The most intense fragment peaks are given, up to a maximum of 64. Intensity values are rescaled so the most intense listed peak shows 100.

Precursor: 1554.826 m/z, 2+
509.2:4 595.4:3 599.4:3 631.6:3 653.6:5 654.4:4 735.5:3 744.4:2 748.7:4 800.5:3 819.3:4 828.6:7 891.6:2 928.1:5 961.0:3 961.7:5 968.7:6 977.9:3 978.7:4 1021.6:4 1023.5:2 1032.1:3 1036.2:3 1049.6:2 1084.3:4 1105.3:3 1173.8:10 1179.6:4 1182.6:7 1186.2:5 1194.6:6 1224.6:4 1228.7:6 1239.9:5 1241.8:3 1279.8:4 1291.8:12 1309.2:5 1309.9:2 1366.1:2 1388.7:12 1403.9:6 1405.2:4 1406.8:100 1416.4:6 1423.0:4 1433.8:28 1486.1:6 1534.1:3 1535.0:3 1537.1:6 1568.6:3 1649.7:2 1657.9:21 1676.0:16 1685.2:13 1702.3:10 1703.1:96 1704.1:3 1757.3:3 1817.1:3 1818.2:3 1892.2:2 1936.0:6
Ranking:
1. NVLGLEGAHSAELDPATPYPIIDLLPEQK(+8.01), 90%
Mods: a heavy SILAC label on K29; Intensity explained: 65%
Ion assignments:
- y4, 509.2
- y6, 735.5
- b9, 891.6
- b10-NH3, 961.7
- b10, 978.7
- a11, 1021.6
- b11, 1049.6
- y10, 1173.8
- b13, 1291.8
- b14-H2O, 1388.7
- b14, 1406.8
- y12, 1433.8
- y13, 1535.0
- b17-H2O, 1657.9
- b17, 1676.0
- y15-H2O, 1685.2
- y15, 1703.1
- y15 13C, 1704.1
- b19, 1936.0

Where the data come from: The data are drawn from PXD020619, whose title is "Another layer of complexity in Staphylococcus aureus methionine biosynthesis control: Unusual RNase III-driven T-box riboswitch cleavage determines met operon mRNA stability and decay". The specimen is from Staphylococcus aureus subsp. aureus str. Newman. The proteins had been digested by trypsin. For these spectra the fragmentation method was CID. Low-resolution MS/MS; allow 0.5 m/z on fragment masses.